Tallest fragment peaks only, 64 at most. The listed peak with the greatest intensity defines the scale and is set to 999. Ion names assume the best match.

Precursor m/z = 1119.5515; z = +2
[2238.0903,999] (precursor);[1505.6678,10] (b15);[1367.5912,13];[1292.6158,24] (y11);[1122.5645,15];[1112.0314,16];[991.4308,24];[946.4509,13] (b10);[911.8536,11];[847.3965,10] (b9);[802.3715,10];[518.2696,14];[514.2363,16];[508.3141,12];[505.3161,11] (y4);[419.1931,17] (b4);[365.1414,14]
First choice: AAEFSGGNLVSEEDVIDTTKR - high
Formula: C94H152N26O37; Calculated monoisotopic mass: 2237.0812 Da; Precursor error: +3.3 ppm; Intensity explained: 88%; Bonds covered: 5 of 20; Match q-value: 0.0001; From protein: DNA topoisomerase (ATP-hydrolyzing) (SAMN05444388_105218, A0A1M5P320); Measured neutral mass: 2237.088 Da; Residues the ladder does not order: A1-F4, S5-L9, S11-V15, I16-D17, T18-R21

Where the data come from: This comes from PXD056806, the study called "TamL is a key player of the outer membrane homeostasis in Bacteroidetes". Source species: Flavobacterium johnsoniae. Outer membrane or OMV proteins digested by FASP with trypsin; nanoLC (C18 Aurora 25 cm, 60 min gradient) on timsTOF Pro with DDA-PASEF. Protease for the digest: trypsin. Instrument: timsTOF Pro.